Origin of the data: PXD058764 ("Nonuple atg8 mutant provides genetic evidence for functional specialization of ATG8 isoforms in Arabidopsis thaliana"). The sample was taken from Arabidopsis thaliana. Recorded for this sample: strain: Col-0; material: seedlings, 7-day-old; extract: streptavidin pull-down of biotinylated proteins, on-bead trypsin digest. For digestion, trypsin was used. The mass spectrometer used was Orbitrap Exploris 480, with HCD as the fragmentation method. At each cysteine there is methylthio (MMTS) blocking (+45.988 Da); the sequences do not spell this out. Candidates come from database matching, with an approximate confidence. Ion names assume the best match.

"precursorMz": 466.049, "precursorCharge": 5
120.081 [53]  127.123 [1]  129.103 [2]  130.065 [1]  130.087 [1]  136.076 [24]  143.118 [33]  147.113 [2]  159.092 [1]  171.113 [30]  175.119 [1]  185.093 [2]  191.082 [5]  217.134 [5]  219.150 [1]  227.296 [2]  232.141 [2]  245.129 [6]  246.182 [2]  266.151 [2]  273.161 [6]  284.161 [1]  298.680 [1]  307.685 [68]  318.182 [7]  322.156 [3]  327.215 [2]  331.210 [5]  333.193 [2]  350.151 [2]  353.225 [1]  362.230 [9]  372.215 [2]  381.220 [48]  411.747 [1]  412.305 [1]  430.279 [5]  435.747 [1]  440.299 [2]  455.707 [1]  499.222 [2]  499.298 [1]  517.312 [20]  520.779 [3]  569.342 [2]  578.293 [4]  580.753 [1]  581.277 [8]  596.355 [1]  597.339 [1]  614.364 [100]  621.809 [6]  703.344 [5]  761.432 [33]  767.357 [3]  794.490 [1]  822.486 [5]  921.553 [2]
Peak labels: 136.08 is immonium Y, 318.18 is b6-NH3^2, 621.81 is y11^2, 703.34 is y12^2, 822.49 is b8, 578.29 is y10^2, 520.78 is y9^2, 147.11 is y1, 246.18 is y2, 129.10 is y1-H2O, 327.22 is b3, 440.30 is b4, 921.55 is b9, 411.75 is b8^2, 412.31 is a4, 794.49 is a8, 130.09 is y1-NH3
Candidate: RLGIQ(-nh3)TVAVYSDADRDSLHVK
Confidence in the match: long shot
Precursor neutral mass: 2325.209 Da